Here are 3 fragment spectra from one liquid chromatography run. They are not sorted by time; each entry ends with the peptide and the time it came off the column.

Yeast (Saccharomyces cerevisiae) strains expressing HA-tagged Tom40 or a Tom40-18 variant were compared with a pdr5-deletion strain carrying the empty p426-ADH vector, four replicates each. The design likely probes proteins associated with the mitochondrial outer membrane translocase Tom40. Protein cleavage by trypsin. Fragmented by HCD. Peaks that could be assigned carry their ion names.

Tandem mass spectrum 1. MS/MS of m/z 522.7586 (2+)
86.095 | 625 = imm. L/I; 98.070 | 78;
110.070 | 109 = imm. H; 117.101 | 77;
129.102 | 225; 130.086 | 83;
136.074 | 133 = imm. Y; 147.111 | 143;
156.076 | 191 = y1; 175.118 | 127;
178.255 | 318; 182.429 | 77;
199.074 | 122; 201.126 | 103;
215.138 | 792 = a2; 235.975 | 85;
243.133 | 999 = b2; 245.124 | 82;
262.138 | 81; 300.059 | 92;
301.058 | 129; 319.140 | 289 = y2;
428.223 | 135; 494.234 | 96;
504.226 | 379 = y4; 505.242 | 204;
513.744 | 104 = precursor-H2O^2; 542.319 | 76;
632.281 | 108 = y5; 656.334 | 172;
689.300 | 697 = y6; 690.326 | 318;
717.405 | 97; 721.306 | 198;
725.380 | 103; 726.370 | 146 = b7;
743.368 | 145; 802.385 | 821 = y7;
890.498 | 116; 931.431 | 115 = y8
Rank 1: LELGQGQYH (confidence 99%)
tR = 64.7 min

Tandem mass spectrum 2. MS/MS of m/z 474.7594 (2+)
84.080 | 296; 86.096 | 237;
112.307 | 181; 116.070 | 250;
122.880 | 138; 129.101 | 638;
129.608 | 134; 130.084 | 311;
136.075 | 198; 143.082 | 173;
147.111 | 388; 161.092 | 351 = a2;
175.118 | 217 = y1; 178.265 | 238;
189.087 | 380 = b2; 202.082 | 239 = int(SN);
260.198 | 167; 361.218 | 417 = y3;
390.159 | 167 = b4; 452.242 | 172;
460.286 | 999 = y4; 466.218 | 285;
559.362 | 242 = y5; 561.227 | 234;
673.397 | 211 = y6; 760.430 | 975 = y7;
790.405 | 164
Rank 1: STSNVVVSR (confidence 99%)
tR = 46.3 min

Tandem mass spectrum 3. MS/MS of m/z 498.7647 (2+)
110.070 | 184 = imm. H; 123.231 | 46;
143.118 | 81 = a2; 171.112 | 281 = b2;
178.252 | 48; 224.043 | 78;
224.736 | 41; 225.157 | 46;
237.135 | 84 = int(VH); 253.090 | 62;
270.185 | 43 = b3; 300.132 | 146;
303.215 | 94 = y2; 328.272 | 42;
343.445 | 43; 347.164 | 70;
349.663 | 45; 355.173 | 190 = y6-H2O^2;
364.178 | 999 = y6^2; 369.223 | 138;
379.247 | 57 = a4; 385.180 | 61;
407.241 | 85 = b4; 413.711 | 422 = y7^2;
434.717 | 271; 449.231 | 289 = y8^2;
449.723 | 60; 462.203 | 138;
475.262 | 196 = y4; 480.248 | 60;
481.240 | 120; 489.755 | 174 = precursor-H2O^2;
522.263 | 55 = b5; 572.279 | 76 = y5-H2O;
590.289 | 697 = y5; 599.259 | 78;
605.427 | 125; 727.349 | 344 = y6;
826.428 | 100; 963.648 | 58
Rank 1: VAVHN[+0.9840]GDRK (confidence 99%)
tR = 29.2 min